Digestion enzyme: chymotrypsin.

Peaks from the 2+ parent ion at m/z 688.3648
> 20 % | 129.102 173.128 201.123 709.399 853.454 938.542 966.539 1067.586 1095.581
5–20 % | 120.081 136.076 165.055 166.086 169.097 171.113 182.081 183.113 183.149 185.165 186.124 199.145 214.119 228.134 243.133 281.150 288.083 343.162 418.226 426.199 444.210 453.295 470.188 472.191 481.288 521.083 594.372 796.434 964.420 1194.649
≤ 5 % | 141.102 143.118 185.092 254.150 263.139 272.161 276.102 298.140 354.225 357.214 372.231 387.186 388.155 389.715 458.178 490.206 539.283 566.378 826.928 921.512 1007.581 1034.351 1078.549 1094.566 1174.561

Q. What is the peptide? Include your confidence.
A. RAGPVLDSGIEVY
Probability: 0.99

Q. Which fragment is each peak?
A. 136.08 (imm Y), 143.12 (internal GI-CO), 171.11 (internal GI), 182.08 (y1), 243.13 (internal IE), 254.15 (internal GPV), 263.14 (y2-H2O), 281.15 (y2), 387.19 (internal SGIE), 389.72 (b8-H2O++), 418.23 (b9-H2O++), 453.30 (a5), 481.29 (b5), 539.28 (b11-H2O++), 566.38 (a6), 594.37 (b6), 709.40 (b7), 796.43 (b8), 853.45 (b9), 938.54 (a10), 966.54 (b10), 1067.59 (a11), 1078.55 (b11-NH3), 1095.58 (b11), 1194.65 (b12)